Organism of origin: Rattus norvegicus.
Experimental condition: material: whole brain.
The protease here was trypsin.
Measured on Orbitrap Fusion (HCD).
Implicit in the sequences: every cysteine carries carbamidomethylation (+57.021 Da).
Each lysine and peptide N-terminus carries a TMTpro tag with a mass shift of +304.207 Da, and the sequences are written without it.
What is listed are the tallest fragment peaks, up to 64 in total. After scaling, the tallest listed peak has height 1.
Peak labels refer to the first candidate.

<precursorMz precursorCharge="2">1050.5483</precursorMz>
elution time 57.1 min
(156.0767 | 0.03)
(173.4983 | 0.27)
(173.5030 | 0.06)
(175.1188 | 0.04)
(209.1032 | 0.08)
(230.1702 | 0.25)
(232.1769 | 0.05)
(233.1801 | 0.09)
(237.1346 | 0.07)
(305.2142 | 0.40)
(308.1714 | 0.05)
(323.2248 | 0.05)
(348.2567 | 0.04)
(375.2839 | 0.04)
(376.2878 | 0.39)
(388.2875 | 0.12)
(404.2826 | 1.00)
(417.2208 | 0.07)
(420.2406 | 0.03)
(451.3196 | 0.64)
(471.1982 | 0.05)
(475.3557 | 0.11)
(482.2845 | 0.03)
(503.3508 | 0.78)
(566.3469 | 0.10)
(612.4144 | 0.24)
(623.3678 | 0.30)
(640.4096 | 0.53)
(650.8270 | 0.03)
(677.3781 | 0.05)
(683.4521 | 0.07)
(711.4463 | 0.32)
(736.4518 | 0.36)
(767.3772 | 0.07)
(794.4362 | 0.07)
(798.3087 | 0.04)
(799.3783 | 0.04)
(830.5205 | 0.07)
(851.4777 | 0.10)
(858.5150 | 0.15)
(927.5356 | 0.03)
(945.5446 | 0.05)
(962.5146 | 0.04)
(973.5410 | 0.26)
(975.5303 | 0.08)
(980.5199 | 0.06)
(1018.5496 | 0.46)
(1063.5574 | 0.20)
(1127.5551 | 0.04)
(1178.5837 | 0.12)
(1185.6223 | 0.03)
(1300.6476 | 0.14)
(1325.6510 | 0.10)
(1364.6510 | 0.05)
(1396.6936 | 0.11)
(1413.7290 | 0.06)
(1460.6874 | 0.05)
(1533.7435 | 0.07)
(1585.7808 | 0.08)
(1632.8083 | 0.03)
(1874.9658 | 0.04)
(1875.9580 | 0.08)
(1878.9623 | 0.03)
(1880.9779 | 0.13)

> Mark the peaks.
209.10 -> HA internal | 237.13 -> VH internal | 305.21 -> intact tag | 308.17 -> VHA internal | 376.29 -> a1 | 404.28 -> b1 | 451.32 -> y1 | 471.20 -> HAFD internal | 475.36 -> a2 | 503.35 -> b2 | 566.35 -> y2 | 612.41 -> a3 | 623.37 -> y3 | 640.41 -> b3 | 683.45 -> a4 | 711.45 -> b4 | 736.45 -> y4 | 767.38 -> y11-CH4SO^2+ | 799.38 -> y11^2+ | 830.52 -> a5 | 851.48 -> y5 | 858.52 -> b5 | 945.54 -> a6 | 962.51 -> y6-H2O | 973.54 -> b6 | 980.52 -> y6 | 1018.55 -> p-CH4SO^2+ | 1063.56 -> y7-CH4SO | 1127.56 -> y7 | 1178.58 -> y8-CH4SO | 1185.62 -> b8-CH4SO | 1300.65 -> b9-CH4SO | 1325.65 -> y9-CH4SO | 1364.65 -> b9 | 1396.69 -> y10-CH4SO | 1413.73 -> b10-CH4SO | 1460.69 -> y10 | 1533.74 -> y11-CH4SO | 1585.78 -> b12-CH4SO | 1632.81 -> y12-CH4SO

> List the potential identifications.
VVHAFDM[+15.9949]EDLGDK
Estimated confidence: confident, 99%

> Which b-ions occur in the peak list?
b1, b2, b3, b4, b5, b6 and b9.